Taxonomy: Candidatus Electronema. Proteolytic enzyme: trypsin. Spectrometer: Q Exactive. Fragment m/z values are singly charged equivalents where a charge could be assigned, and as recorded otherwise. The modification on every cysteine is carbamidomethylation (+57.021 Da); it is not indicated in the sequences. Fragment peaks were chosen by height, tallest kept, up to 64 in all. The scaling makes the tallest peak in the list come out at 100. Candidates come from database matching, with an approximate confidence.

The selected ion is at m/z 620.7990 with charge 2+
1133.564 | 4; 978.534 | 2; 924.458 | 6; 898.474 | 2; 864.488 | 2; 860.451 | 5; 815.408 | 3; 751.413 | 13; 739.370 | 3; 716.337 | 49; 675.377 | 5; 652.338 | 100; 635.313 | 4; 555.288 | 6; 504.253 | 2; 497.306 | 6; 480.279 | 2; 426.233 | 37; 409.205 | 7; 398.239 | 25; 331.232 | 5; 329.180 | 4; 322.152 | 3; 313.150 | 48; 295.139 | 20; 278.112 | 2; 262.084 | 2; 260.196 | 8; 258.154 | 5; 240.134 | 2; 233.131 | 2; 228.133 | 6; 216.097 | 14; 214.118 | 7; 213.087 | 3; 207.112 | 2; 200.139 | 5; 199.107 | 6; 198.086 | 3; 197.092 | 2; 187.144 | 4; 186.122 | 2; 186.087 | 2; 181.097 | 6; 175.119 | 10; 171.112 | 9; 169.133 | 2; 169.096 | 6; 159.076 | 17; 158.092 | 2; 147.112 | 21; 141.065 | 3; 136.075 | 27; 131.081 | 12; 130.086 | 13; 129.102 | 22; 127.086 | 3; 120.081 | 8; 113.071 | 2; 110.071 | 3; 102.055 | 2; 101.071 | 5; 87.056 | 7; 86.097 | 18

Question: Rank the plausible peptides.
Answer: TGGTGQNM[Oxidation]FALK 0.90

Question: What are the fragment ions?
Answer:
  86.097 imm. L/I
  87.056 imm. N
  101.071 imm. Q
  120.081 imm. F
  129.102 y1-H2O
  130.086 y1-NH3
  131.081 a2
  141.065 b2-H2O
  147.112 y1
  159.076 b2
  198.086 b3-H2O
  216.097 b3
  260.196 y2
  331.232 y3
  504.253 y9-H2O++
  675.377 y6-CH4SO
  924.458 y8